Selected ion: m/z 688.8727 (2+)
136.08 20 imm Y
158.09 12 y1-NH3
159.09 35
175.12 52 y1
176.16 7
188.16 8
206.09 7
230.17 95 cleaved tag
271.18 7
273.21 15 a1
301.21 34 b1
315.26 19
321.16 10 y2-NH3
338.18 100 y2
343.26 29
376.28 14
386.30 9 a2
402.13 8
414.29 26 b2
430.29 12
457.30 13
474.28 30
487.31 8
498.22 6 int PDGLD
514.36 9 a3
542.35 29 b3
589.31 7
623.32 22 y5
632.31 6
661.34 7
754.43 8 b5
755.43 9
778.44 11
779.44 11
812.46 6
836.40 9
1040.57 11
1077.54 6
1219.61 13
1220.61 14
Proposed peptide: [+229.1629]-ALQPDGLDYR [99%]
Mods: a TMT 6/10/11-plex tag on the N-terminus | Molecular formula: C58[13C]4H98N15[15N]O19 | Calculated monoisotopic mass: 1375.7299 Da | Mass error: +0.7 ppm | Intensity explained: 59% | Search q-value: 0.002 | From protein: Carbamoyl phosphate synthase arginine-specific large chain (CPA2, P03965) | Precursor neutral mass: 1375.731 Da | Peptide ends: one end was not made by the enzyme | Residues the ladder does not order: P4-D5, G6-D8

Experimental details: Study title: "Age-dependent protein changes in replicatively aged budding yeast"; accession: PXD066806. The biological source of the sample is Saccharomyces cerevisiae. The sample: strain: BY4743 (diploid); material: isolated nuclei. Enzymatic digestion was performed using trypsin. Source instrument: Q Exactive.